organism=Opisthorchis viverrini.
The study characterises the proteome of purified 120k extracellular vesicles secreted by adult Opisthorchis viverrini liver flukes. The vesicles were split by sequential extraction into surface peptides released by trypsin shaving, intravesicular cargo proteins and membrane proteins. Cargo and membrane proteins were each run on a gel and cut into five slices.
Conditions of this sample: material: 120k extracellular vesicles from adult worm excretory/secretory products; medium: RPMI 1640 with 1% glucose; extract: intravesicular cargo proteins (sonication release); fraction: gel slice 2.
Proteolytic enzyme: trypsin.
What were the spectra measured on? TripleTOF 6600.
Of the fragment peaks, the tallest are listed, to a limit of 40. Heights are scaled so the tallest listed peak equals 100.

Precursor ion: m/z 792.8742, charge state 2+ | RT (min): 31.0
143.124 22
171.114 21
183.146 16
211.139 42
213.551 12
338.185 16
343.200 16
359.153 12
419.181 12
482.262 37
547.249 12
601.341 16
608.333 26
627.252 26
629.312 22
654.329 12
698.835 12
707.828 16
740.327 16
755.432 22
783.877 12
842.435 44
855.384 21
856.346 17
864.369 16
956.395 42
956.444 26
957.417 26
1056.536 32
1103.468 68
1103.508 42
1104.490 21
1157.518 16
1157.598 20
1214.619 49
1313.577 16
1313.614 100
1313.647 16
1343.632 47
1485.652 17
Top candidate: VGDPLFTDIC[+57.0215]EYR
How sure: 99%
Modifications: carbamidomethylation on C10
Precursor mass error: +3.1 ppm
Matched intensity: 38%
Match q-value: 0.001
Neutral mass: 1583.734 Da
Stretches of unproven order: G2-D3, P4-L5, C10-E11, Y12-R13
Fragment ions: 338.19 = y2, 627.25 = y4, 740.33 = y5, 855.38 = y6, 956.40 = y7, 1103.47 = y8, 1313.61 = y10, 1485.65 = y12, 482.26 = b5, 629.31 = b6, 419.18 = y6-18(2+), 783.88 = precursor-18(2+)